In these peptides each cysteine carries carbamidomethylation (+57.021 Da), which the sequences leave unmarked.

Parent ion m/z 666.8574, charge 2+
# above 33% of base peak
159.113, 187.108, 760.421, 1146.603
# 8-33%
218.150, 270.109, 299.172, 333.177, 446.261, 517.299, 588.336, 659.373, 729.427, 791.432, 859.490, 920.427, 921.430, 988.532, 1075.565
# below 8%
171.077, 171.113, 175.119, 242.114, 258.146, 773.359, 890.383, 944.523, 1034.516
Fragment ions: 218.150 y2 | 333.177 y3 | 446.261 y4 | 517.299 y5 | 588.336 y6 | 659.373 y7 | 760.421 y8 | 859.490 y9 | 988.532 y10 | 1075.565 y11 | 1146.603 y12 | 187.108 b2 | 258.146 b3 | 159.113 a2 | 171.113 internal VA
Leading candidate: SVASEVTAAALDAK
Certainty: confident
Theoretical neutral mass: 1331.6933 Da
Intensity explained: 76%
Measured neutral mass: 1331.700 Da
Cleavage: one end was not made by the enzyme
Residues the ladder does not order: S1-V2, A13-K14

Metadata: Peptides were generated by digestion with trypsin. Note that the instrument was Q Exactive HF.